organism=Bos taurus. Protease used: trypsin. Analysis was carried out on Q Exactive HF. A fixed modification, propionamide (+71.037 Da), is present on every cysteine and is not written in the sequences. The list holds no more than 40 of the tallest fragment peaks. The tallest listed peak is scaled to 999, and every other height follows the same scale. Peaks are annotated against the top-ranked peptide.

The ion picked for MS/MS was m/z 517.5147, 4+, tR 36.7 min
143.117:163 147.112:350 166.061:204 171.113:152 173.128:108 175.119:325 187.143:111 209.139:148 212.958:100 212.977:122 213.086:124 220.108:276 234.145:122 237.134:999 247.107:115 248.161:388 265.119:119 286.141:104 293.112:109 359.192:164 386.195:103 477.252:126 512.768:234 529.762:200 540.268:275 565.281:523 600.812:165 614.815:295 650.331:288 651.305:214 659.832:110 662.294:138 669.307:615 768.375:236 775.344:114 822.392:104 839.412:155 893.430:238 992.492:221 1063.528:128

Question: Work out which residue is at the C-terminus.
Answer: That is lysine (K).

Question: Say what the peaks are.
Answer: y1 (147.112), y2 (248.161), y4 (540.268), y5 (669.307), y6 (768.375), y7 (839.412), b2 (237.134), b7(2+) (386.195), b9(2+) (529.762), b10(2+) (565.281), b11(2+) (614.815), b12(2+) (650.331), y3-H2O (359.192), y7-NH3 (822.392), y9-NH3 (992.492), a2 (209.139), internal AV-CO (143.117), internal AV (171.113), internal EY-CO (265.119), internal EY (293.112)

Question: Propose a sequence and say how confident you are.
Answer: VHPNSVHICAVAVEYETK, 99%

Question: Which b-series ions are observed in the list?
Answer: b2, b7, b9, b10, b11 and b12.

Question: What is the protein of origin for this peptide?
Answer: NADPH--cytochrome P450 reductase (POR, Q3SYT8), residues 464 to 481.

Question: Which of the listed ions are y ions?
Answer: y1, y2, y4, y5, y6 and y7.